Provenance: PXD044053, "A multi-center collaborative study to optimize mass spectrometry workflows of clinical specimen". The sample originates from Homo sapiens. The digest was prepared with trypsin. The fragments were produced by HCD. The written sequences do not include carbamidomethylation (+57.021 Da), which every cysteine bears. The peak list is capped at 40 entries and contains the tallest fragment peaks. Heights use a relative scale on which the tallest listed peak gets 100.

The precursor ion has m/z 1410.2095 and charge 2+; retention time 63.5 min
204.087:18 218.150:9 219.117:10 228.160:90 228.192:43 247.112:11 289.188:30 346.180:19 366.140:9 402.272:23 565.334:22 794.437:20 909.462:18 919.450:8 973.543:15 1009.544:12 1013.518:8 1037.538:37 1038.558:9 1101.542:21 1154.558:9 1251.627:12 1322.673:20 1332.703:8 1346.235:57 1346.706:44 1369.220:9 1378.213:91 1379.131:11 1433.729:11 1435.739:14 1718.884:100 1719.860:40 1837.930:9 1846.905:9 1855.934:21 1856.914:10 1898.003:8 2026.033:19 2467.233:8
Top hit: M(+15.99)VVSM(+15.99)TLGLHPWIANIDDTQYLAAK
Assignment confidence: firm, 99%
Theoretical neutral mass: 2818.4034 Da
Precursor error: +0.4 ppm
Share of listed intensity explained: 56%
Cleavages seen: 14 of 24
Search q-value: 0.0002
Protein match: Beta-Ala-His dipeptidase (CNDP1, Q96KN2)
Protein positions: 407-431
Taxon: Homo sapiens
Precursor neutral mass: 2818.404 Da
Matched peaks: {"y2": 218.150, "a2": 219.117, "b2": 247.112, "y3": 289.188, "b3": 346.180, "y4": 402.272, "y5": 565.334, "y7": 794.437, "y8": 909.462, "y16-H2O^2": 919.450, "y18^2": 1013.518, "b10-CH4SO": 1037.538, "b10": 1101.542, "y11": 1251.627, "y12": 1322.673, "parent-CH4SO^2": 1378.213, "y13": 1435.739, "y15": 1718.884, "y16-H2O": 1837.930, "y16": 1855.934, "y18": 2026.033, "b22-CH4SO": 2467.233}